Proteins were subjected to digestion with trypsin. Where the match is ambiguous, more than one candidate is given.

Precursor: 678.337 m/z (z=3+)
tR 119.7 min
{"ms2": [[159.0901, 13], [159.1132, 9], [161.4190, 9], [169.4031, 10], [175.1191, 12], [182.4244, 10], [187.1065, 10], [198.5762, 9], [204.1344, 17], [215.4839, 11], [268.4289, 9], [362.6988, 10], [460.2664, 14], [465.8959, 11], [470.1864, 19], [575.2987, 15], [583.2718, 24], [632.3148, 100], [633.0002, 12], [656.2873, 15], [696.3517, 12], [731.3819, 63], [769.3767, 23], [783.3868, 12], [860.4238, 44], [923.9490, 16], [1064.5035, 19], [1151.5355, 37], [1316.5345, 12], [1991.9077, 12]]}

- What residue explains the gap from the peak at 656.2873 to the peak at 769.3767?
  Subtraction gives 113.0894, which matches the residue mass of leucine or isoleucine (L/I) (113.0841).

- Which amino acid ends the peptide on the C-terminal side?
  It is arginine (R).

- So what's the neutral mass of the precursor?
  The m/z less the proton mass (1.00728), all multiplied by 3, is 2031.989 Da.

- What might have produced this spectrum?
  - VSPGDAELLSGFEVGDWVR	confident

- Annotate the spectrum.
  y5+ at 632.31; y6+ at 731.38; y7+ at 860.42; y10+ at 1151.54; internal PGDAEL at 583.27; b8+ at 769.38; y9+ at 1064.50; internal PGDAE at 470.19; y17++ at 923.95; y4+ at 575.30; b7+ at 656.29; y3+ at 460.27; Imm-W at 159.09; y1+ at 175.12; b2+ at 187.11; a2+ at 159.11

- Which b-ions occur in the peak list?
  b2, b7 and b8.

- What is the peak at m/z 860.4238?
  m/z 860.4238 is due to y7+, that is, the last 7 residues (EVGDWVR), charge 1+.

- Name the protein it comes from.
  E3 ubiquitin-protein ligase KEG (KEG, Q9FY48), residues 1231 to 1249 (other genes whose proteins hold it: 3).